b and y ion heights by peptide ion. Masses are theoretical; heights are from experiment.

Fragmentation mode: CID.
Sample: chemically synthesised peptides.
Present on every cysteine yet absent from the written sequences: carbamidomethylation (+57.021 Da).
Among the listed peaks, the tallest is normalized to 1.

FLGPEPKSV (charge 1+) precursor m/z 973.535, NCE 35
713.383[1.00] [y7];430.266[0.76] [y4];856.456[0.44] [b8];769.424[0.40] [b7];544.277[0.25] [b5]
656.361[0.21] [y6];826.467[0.09] [y8];641.329[0.04] [b6];333.213[0.02] [y3];559.309[0.01] [y5]
415.234[0.01] [b4];318.181[0.01] [b3]

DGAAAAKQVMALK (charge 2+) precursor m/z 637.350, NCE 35
579.837[1.00] [y12^2];888.534[0.31] [y8];515.807[0.27] [y10^2];817.496[0.25] [y7];959.571[0.21] [y9]
689.401[0.18] [y6];1014.504[0.17] [b11];1127.588[0.14] [b12];480.289[0.13] [y9^2];462.274[0.09] [y4]
551.326[0.09] [y11^2];244.093[0.09] [b3];812.426[0.08] [b9];331.234[0.08] [y3];1030.608[0.08] [y10]
943.467[0.08] [b10];457.204[0.07] [b6];561.343[0.07] [y5];386.167[0.06] [b5];260.197[0.06] [y2]
315.130[0.05] [b4];713.358[0.05] [b8];507.755[0.04] [b11^2];585.299[0.04] [b7];472.237[0.03] [b10^2]
406.717[0.02] [b9^2];409.252[0.02] [y7^2];564.298[0.02] [b12^2];357.182[0.01] [b8^2];1101.645[0.01] [y11]
293.153[0.01] [b7^2];345.204[0.01] [y6^2]

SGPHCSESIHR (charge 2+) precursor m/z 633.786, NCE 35
888.399[1.00] [y7];561.759[1.00] [y9^2];728.369[0.54] [y6];512.294[0.36] [y4];1025.458[0.32] [y8]
539.203[0.31] [b5];1092.453[0.24] [b10];312.178[0.19] [y2];379.172[0.19] [b4];513.233[0.18] [y8^2]
755.278[0.17] [b7];955.394[0.13] [b9];425.262[0.09] [y3];641.337[0.08] [y5];546.730[0.07] [b10^2]
626.235[0.06] [b6];590.270[0.06] [y10^2];242.114[0.01] [b3]

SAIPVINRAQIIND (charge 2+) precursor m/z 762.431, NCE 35
626.854[1.00] [y11^2];1163.690[0.28] [b11];695.409[0.28] [b7];695.912[0.28] [b13^2];582.348[0.21] [b11^2]
1050.605[0.21] [b10];1276.774[0.19] [b12];1252.701[0.14] [y11];638.890[0.11] [b12^2];361.172[0.10] [y3]
922.547[0.10] [b9];474.256[0.08] [y4];673.352[0.08] [y6];683.396[0.08] [y12^2];602.314[0.08] [y5]
248.088[0.06] [y2];1056.580[0.05] [y9];943.496[0.05] [y8];851.510[0.04] [b8];581.366[0.04] [b6]
525.806[0.04] [b10^2];829.453[0.03] [y7];272.160[0.02] [b3];468.282[0.02] [b5];1155.648[0.01] [y10]
578.328[0.01] [y10^2];426.259[0.01] [b8^2];472.251[0.01] [y8^2];369.213[0.01] [b4];415.230[0.01] [y7^2]
1436.822[0.01] [y13]

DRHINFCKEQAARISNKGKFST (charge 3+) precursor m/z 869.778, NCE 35
1035.026[1.00] [b17^2];1168.600[0.37] [y20^2];970.979[0.36] [b16^2];1127.585[0.33] [b19^2];1063.537[0.31] [b18^2]
704.389[0.24] [y13^2];783.390[0.18] [b6];832.958[0.17] [y15^2];539.282[0.17] [y5];1071.515[0.15] [b8]
781.420[0.13] [y7];768.910[0.12] [y14^2];913.958[0.11] [b15^2];1200.558[0.11] [b9];1043.529[0.10] [y18^2]
667.377[0.09] [y6];636.321[0.09] [b5];1100.071[0.08] [y19^2];600.783[0.08] [b9^2];700.330[0.08] [b11^2]
1137.637[0.06] [y10];943.420[0.06] [b7];664.812[0.06] [b10^2];522.278[0.05] [b4];482.261[0.05] [y4]
981.536[0.05] [y9];569.322[0.03] [y10^2];272.135[0.03] [b2];986.507[0.03] [y17^2];1208.675[0.03] [y11]
1279.712[0.03] [y12];392.198[0.03] [b6^2];472.214[0.02] [b7^2];536.261[0.02] [b8^2];409.194[0.02] [b3]
640.359[0.02] [y12^2];912.973[0.02] [y16^2];1407.770[0.01] [y13];391.214[0.01] [y7^2];1536.813[0.01] [y14]
1328.616[0.01] [b10];870.442[0.01] [b14^2];1470.691[0.01] [b12];1824.938[0.01] [y16];491.272[0.01] [y9^2]
354.166[0.01] [y3];1399.654[0.01] [b11];1246.651[0.01] [y21^2];334.192[0.01] [y6^2];270.145[0.01] [y5^2]
434.730[0.01] [y8^2];1972.007[0.01] [y17];868.452[0.01] [y8]

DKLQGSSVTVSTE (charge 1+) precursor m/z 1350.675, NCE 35
1015.542[1.00] [b10];1235.648[0.34] [y12];815.426[0.30] [b8];1203.622[0.23] [b12];1102.574[0.21] [b11]
916.473[0.17] [b9];629.325[0.09] [b6];994.469[0.06] [y10];1107.553[0.05] [y11];716.357[0.05] [b7]
866.410[0.04] [y9];542.293[0.03] [b5];485.272[0.02] [b4];536.256[0.02] [y5];635.325[0.01] [y6]
809.389[0.01] [y8];722.357[0.01] [y7];435.209[0.01] [y4]

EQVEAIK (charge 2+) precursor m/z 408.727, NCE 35
460.277[1.00] [y4];331.234[0.72] [y3];559.345[0.53] [y5];147.113[0.34] [y1];260.197[0.26] [y2]
258.108[0.02] [b2];670.341[0.01] [b6];280.176[0.01] [y5^2];344.205[0.01] [y6^2];357.177[0.01] [b3]
486.219[0.01] [b4];557.257[0.01] [b5];687.404[0.01] [y6]

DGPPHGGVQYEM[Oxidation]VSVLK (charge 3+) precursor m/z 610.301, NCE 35
692.304[1.00] [b13^2];692.401[1.00] [y6];492.757[0.67] [y8^2];984.507[0.64] [y8];423.199[0.60] [b9^2]
569.252[0.54] [b11^2];821.444[0.54] [y7];845.390[0.44] [b9];446.297[0.43] [y4];545.366[0.41] [y5]
642.769[0.38] [b12^2];841.896[0.35] [b16^2];717.331[0.34] [b8];785.354[0.32] [b15^2];504.730[0.31] [b10^2]
556.786[0.30] [y9^2];359.169[0.20] [b8^2];359.265[0.20] [y3];828.924[0.20] [y15^2];735.820[0.20] [b14^2]
561.242[0.17] [b6];260.197[0.16] [y2];780.398[0.16] [y14^2];1008.453[0.09] [b10];663.342[0.09] [y12^2]
411.225[0.08] [y7^2];618.263[0.04] [b7];857.435[0.03] [y16^2];270.108[0.02] [b3];1137.496[0.02] [b11]
281.124[0.02] [b6^2];1112.566[0.02] [y9];273.186[0.01] [y5^2];173.056[0.01] [b2];1268.656[0.01] [y11]
1284.531[0.01] [b12];1211.634[0.01] [y10];180.136[0.01] [y3^2];1325.677[0.01] [y12];1383.600[0.01] [b13]

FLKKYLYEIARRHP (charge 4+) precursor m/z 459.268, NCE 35
525.304[1.00] [y12^3];521.283[0.64] [y8^2];562.998[0.57] [y13^3];439.751[0.48] [y7^2];439.907[0.48] [y10^3]
577.825[0.37] [y9^2];723.404[0.32] [y11^2];659.357[0.30] [y10^2];375.230[0.19] [y6^2];527.980[0.16] [b12^3]
423.913[0.15] [b10^3];397.252[0.11] [b6^2];482.605[0.11] [y11^3];517.350[0.08] [b4];340.710[0.07] [b5^2]
261.160[0.07] [b2];385.552[0.05] [y9^3];543.305[0.05] [b8^2];389.255[0.03] [b3];791.467[0.03] [b12^2]
680.413[0.03] [b5];565.332[0.03] [y4];318.688[0.03] [y5^2];409.231[0.02] [y3];259.178[0.02] [b4^2]
347.858[0.02] [y8^3];253.130[0.02] [y2];793.497[0.02] [b6];478.784[0.02] [b7^2];250.489[0.01] [y6^3]
319.525[0.01] [b7^3];283.169[0.01] [y4^2];265.171[0.01] [b6^3];293.503[0.01] [y7^3];227.476[0.01] [b5^3]
635.366[0.01] [b10^2];173.121[0.01] [b4^3];400.234[0.01] [b9^3];636.369[0.01] [y5];787.452[0.01] [y12^2]
749.453[0.01] [y6];205.119[0.01] [y3^2];195.131[0.01] [b3^2];189.115[0.01] [y4^3];137.082[0.01] [y3^3]
1269.724[0.01] [b10];713.416[0.01] [b11^2];1085.603[0.01] [b8];1198.687[0.01] [b9]

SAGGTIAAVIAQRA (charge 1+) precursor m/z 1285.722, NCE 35
1196.675[1.00] [b13];912.515[0.21] [b11];912.562[0.21] [y9];841.478[0.13] [b10];1198.690[0.05] [y13]
799.478[0.05] [y8];1013.610[0.03] [y10];728.394[0.02] [b9];728.441[0.02] [y7];374.167[0.01] [b5]
374.215[0.01] [y3];1070.632[0.01] [y11];629.325[0.01] [b8]

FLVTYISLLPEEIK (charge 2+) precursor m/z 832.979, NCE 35
615.335[1.00] [y5];728.419[0.64] [y6];928.535[0.45] [y8];1050.623[0.41] [b9];1041.619[0.36] [y9]
937.539[0.20] [b8];737.423[0.13] [b6];841.503[0.13] [y7];1305.730[0.11] [y11];1204.682[0.09] [y10]
624.339[0.08] [b5];1405.761[0.04] [b12];1404.798[0.04] [y12];1518.845[0.03] [b13];261.160[0.02] [b2]
360.228[0.02] [b3];461.276[0.02] [b4];702.903[0.02] [y12^2];389.239[0.02] [y3];824.455[0.01] [b7]
260.197[0.01] [y2];518.282[0.01] [y4];1276.719[0.01] [b11];1147.676[0.01] [b10];653.369[0.01] [y11^2]
602.845[0.01] [y10^2];759.445[0.01] [y13^2];1517.883[0.01] [y13];521.313[0.01] [y9^2]

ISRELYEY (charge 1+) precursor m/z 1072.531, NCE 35
891.457[1.00] [b7];762.414[0.22] [b6];872.415[0.12] [y6];486.267[0.08] [b4];357.224[0.08] [b3]
959.447[0.07] [y7];599.351[0.07] [b5];587.271[0.04] [y4];716.314[0.02] [y5];474.187[0.02] [y3]
311.124[0.01] [y2]